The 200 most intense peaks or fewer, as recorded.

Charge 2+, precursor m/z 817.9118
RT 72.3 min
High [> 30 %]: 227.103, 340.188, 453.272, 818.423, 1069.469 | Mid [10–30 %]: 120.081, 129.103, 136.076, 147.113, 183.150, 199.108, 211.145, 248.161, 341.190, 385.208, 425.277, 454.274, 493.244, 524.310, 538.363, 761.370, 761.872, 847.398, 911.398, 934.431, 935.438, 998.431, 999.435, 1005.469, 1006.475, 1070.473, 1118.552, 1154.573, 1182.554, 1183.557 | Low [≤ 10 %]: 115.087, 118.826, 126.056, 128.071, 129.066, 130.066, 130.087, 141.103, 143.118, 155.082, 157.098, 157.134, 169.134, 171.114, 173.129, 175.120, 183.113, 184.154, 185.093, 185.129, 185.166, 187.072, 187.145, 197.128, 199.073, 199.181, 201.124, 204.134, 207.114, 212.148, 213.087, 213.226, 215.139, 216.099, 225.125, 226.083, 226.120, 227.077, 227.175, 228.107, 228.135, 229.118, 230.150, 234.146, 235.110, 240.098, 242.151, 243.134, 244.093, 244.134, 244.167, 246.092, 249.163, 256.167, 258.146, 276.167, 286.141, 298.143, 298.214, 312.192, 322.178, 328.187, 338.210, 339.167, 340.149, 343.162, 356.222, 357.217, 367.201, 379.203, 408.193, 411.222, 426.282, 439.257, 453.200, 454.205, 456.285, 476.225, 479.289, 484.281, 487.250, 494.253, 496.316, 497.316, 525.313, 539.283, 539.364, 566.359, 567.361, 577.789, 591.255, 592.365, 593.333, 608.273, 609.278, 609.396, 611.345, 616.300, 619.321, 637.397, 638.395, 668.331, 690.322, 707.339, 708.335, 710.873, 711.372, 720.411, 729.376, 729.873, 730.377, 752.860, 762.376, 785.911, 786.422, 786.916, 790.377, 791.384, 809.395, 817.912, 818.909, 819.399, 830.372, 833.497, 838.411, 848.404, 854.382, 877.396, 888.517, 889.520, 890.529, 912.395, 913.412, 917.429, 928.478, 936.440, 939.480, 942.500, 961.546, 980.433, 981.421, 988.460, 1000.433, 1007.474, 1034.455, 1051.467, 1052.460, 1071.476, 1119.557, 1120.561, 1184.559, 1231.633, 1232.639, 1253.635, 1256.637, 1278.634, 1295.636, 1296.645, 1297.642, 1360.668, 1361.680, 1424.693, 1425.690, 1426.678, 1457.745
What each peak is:
  147.113 y1+ +K
  248.161 y2+ +T
  379.203 y3+ +M
  493.244 y4+ +N
  608.273 y5+ +D
  707.339 y6+ +V
  854.382 y7+ +M[Oxidation]
  911.398 y8+ +G
  998.431 y9+ +S
  1069.469 y10+ +A
  1182.554 y11+ +L
  1295.636 y12+ +L
  1424.693 y13+ +E
  761.370 y14++ +P
  211.145 b2+ +IP
  340.188 b3+ +E
  453.272 b4+ +L
  566.359 b5+ +L
  637.397 b6+ +A
  928.478 b9+ +SGM[Oxidation]
  129.103 y1-H2O+
  130.087 y1-NH3+
  230.150 y2-H2O+
  690.322 y6-NH3+
  790.377 y7-CH4SO+
  847.398 y8-CH4SO+
  934.431 y9-CH4SO+
  1005.469 y10-CH4SO+
  1051.467 y10-H2O+
  1118.552 y11-CH4SO+
  1231.633 y12-CH4SO+
  729.376 y14-CH4SO++
  752.860 y14-NH3++
  322.178 b3-H2O+
  183.150 a2+
  312.192 a3+
  425.277 a4+
  538.363 a5+
  609.396 a6+
  785.911 precursor-CH4SO++
  809.395 precursor-NH3++
  817.912 precursor++
  157.134 int(LA-CO)
  185.129 int(LA)
  199.108 int(PE-CO)
  199.181 int(LL-CO)
  215.139 int(EL-CO)
  216.099 int(ASG)
  225.125 int(EL-H2O)
  227.103 int(PE)
  227.175 int(LL)
  243.134 int(EL)
  246.092 int(NM)
  298.214 int(LLA)
  338.210 int(ELL-H2O)
  356.222 int(ELL)
  524.310 int(PELLA)
  611.345 int(PELLAS)
  184.154 a2+ isotope
  212.148 b2+ isotope
  228.107 int(PE) isotope
  249.163 y2+ isotope
  341.190 b3+ isotope
  426.282 a4+ isotope
  454.274 b4+ isotope
  525.313 int(PELLA) isotope
  539.364 a5+ isotope
  567.361 b5+ isotope
  609.278 y5+ isotope
  638.395 b6+ isotope
  729.873 y14-CH4SO++ isotope
  730.377 y14-CH4SO++ 2nd isotope
  761.872 y14++ isotope
  762.376 y14++ 2nd isotope
  791.384 y7-CH4SO+ isotope
  848.404 y8-CH4SO+ isotope
  912.395 y8+ isotope
  935.438 y9-CH4SO+ isotope
  936.440 y9-CH4SO+ 2nd isotope
  999.435 y9+ isotope
  1000.433 y9+ 2nd isotope
  1006.475 y10-CH4SO+ isotope
  1007.474 y10-CH4SO+ 2nd isotope
  1070.473 y10+ isotope
  1071.476 y10+ 2nd isotope
  1119.557 y11-CH4SO+ isotope
  1120.561 y11-CH4SO+ 2nd isotope
  1183.557 y11+ isotope
  1184.559 y11+ 2nd isotope
  1232.639 y12-CH4SO+ isotope
  1296.645 y12+ isotope
  1297.642 y12+ 2nd isotope
  1425.690 y13+ isotope
Best match: IPELLASGM[Oxidation]VDNMTK [99%]
Mods: oxidation on M9
Chemical formula: C69H119N17O24S2
Monoisotopic mass: 1633.8055 Da
Share of listed intensity explained: 71%
Bond coverage: 14 of 14
From protein: Leukocyte elastase inhibitor (SERPINB1, P30740)
Protein positions: 144-158
Taxon: Homo sapiens

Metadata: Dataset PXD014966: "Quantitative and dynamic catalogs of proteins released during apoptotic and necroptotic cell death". The sample analysed here came from Homo sapiens. The study maps proteins released by human myeloid cells undergoing TNF-induced apoptosis or necroptosis using label-free proteomics in time-course experiments. These runs are total proteomes of cells treated with vehicle, a caspase inhibitor, or TNF plus a SMAC mimetic for 1 to 7 hours. Conditions of this sample: time: 7 h; method: label-free. Protease for the digest: trypsin. Fragmentation used: HCD.